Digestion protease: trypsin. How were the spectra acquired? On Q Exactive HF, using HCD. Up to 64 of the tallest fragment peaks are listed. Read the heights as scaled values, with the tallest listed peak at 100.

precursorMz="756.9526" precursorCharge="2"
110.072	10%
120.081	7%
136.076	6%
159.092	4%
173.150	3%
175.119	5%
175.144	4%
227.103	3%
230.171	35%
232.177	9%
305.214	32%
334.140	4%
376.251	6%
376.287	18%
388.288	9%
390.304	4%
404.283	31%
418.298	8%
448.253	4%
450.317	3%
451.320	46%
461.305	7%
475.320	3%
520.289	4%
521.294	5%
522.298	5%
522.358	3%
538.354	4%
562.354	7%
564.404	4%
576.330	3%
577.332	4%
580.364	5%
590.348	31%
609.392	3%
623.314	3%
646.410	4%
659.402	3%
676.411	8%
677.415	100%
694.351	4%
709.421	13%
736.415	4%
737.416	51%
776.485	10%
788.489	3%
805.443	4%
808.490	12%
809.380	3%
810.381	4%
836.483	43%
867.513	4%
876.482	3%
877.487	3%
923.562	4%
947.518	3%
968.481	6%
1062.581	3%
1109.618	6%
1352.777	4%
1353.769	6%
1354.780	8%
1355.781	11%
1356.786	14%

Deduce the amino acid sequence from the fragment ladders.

Precursor m/z = 756.9526, charge = 2+, neutral mass = 1511.891 Da.

Start at 19.018 (water plus a proton) and follow the y series from the C-terminus:
y1 451.320: +432.302 = K(+304.21)
y2 580.364: +129.044 = E
y3 677.415: +97.051 = P
y4 776.485: +99.070 = V
y 1109.618: +333.133 = maybe F + W, or M(+15.99) + W; order not shown
How far from the last y ion to MH+? 403.28 = V with the terminal +304.21

From a start of one proton (1.007), the b ions read from the N-terminal end:
b1 404.283: +403.276 = V with the terminal +304.21
b2 461.305: +57.022 = G
b3 590.348: +129.043 = E
b4 737.416: +147.068 = F
b5 836.483: +99.067 = V
b7 1062.581: +226.098 = maybe E + P; order not shown
Gap between the last b ion and the whole peptide (MH+, less water): 432.31 = K(+304.21)

Sequence matched: [TMTpro]-VGEFVPEK[TMTpro] (theoretical mass 1511.884 Da).

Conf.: 99%
Ion assignments: immonium F = 120.081, int(PE) = 227.103, tag ion = 305.214, int(GEF) = 334.140, a1 = 376.287, b1 = 404.283, y1 = 451.320, b2 = 461.305, a3 = 562.354, y2 = 580.364, b3 = 590.348, y3-H2O = 659.402, y3 = 677.415, a4 = 709.421, b4 = 737.416, y4 = 776.485, a5 = 808.490, b5 = 836.483, b7 = 1062.581, y7 = 1109.618